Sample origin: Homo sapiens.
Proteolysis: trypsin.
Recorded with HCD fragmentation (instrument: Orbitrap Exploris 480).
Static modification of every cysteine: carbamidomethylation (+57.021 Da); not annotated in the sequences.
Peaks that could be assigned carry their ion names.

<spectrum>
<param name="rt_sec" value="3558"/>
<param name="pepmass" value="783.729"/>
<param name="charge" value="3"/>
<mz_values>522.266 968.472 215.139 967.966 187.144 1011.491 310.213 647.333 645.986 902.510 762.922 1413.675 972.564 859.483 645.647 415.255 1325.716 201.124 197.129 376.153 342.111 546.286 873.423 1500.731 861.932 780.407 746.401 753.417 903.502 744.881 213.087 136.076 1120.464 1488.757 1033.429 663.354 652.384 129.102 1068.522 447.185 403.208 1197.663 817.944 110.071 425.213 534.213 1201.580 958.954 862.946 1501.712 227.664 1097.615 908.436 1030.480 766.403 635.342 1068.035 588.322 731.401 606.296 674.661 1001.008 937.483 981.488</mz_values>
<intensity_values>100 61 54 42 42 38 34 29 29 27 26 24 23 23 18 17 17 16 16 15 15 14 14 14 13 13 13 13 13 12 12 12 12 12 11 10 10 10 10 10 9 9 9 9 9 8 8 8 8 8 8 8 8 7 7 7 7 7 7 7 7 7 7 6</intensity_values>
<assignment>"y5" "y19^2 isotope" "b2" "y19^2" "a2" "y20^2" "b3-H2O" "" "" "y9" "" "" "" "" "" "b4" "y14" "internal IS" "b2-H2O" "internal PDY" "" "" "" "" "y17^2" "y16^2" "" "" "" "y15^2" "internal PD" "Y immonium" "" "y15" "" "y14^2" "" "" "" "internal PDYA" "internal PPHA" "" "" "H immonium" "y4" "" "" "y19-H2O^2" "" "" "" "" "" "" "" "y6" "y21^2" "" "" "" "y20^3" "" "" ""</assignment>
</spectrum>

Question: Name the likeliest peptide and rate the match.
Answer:
#1 LTISPDYAYGATGHPGIIPPHAT (confidence 0.99)